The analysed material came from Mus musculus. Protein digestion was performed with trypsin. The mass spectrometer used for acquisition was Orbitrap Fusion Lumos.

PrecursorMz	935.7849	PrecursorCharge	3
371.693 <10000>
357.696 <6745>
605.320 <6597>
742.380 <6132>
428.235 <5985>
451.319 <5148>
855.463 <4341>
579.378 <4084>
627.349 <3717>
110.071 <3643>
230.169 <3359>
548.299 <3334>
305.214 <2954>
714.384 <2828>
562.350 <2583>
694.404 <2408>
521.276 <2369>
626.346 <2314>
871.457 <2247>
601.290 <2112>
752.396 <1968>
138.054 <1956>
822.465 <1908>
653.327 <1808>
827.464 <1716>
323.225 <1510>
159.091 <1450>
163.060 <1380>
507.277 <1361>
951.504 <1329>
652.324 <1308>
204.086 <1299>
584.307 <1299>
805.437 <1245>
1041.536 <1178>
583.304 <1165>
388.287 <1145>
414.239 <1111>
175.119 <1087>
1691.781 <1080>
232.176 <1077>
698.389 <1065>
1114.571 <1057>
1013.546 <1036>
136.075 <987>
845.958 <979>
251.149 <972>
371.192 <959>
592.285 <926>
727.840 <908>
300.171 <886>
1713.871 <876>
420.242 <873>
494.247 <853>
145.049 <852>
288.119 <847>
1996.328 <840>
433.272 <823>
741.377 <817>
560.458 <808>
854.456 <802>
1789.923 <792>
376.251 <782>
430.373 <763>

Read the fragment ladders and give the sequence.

The 3+ precursor ion, m/z 935.7849, has neutral mass 2804.333 Da.

y series | from C-terminus | start H2O + H+ (19.018):
y1 451.319: +432.301 = K(+304.21)
y2 579.378: +128.059 = Q
y3 694.404: +115.026 = D
y4 822.465: +128.061 = Q
y5 951.504: +129.039 = E
y6 1114.571: +163.067 = Y
Gap from the last y ion to MH+: 1690.77 = an unassigned stretch

From the N-terminus, the b series, with one proton (1.007) as its origin:
b1 433.272: +432.265 = Q with the terminal +304.21
b2 548.299: +115.027 = D
b3 605.320: +57.021 = G
b4 742.380: +137.060 = H
b5 855.463: +113.083 = L/I
b6 1041.536: +186.073 = W
b? 1691.781: +650.245 = an unassigned stretch

These steps get as far as [TMTpro]-QDGHLW[gap 650.245]YEQDQK[TMTpro], leaving the gaps open. Any L could be I.

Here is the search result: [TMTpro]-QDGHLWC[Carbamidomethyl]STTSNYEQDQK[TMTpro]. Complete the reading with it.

Gap 650.245 -> C[Carbamidomethyl]STTSN (650.233)
Total: 2804.332 Da calculated, 2804.333 Da from the precursor.

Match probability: 99%
Fragment matches: 451.319 [y1 +K[TMTpro]], 579.378 [y2 +Q], 694.404 [y3 +D], 822.465 [y4 +Q], 951.504 [y5 +E], 1114.571 [y6 +Y], 433.272 [b1 +[TMTpro]-Q], 548.299 [b2 +D], 605.320 [b3 +G], 742.380 [b4 +H], 371.693 [b4²⁺], 855.463 [b5 +L], 428.235 [b5²⁺], 1041.536 [b6 +W], 521.276 [b6²⁺], 601.290 [b7²⁺ +C[Carbamidomethyl]], 1691.781 [b12], 562.350 [y2-NH3], 805.437 [y4-NH3], 592.285 [b7-H2O²⁺], 714.384 [a4], 827.464 [a5], 1013.546 [a6], 251.149 [int. HL], 300.171 [int. LW], 494.247 [int. GHLW], 110.071 [Imm-H], 136.075 [Imm-Y], 159.091 [Imm-W], 305.214 [intact tag]